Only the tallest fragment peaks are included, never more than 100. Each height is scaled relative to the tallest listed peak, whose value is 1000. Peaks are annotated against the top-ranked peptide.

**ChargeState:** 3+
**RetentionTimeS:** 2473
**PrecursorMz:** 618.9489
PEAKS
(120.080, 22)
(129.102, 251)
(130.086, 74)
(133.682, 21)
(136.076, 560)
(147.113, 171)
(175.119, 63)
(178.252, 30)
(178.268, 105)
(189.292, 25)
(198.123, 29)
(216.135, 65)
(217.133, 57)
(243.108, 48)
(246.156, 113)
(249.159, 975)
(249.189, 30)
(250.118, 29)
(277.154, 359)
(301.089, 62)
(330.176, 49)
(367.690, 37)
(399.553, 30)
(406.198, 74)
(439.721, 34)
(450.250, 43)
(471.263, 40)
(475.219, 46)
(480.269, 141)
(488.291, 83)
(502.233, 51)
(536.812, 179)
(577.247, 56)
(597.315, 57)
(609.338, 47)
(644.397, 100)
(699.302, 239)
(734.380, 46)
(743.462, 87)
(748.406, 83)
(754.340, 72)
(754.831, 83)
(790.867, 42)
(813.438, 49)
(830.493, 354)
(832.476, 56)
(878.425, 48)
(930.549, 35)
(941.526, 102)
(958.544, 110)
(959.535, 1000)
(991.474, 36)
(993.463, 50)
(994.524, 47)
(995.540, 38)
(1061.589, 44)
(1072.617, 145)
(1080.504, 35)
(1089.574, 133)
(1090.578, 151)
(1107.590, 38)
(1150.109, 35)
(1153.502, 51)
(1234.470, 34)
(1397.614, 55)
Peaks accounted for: 175.119 (y1), 450.250 (y3), 597.315 (y4), 734.380 (y5), 367.690 (y5++), 878.425 (y7), 439.721 (y7++), 993.463 (y8), 1153.502 (y9), 577.247 (y9++), 1397.614 (y11), 699.302 (y11++), 216.135 (b2), 330.176 (b3), 754.340 (y12-H2O++), 754.831 (y12-NH3++), 198.123 (b2-H2O), 120.080 (immonium F)
Peptide call: SKNQPFC[Carbamidomethyl]DGSHFFQR
ID confidence: 90%
Competing matches: none in contention
Modifications: carbamidomethylation on C7
Molecular formula: C81H115N25O24S
Error: -1.0 ppm
Intensity explained: 15%
Taxon: Mus musculus
Order taken from the database: S1-K2, P5-F6, G9-S10, F13-Q14
Likely co-fragmented peptide: YLESVRPLMK/2 at m/z 618.34, with 147.113 (y1), 277.154 (b2), 406.198 (b3), 488.291 (y4), 644.397 (y5), 743.462 (y6), 748.406 (b6), 830.493 (y7), 958.544 (b8), 959.535 (y8), 1072.617 (y9), 1089.574 (b9)

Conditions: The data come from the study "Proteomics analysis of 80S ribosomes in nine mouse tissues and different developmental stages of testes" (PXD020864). Species: Mus musculus. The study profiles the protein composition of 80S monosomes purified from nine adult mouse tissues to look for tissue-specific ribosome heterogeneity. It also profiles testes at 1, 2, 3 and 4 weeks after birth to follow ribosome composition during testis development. Conditions of this sample: material: liver; time: adult; extract: 80S ribosome (monosome) proteins. Peptides were generated by digestion with trypsin. Note that the data were acquired on Orbitrap Fusion Lumos with HCD fragmentation.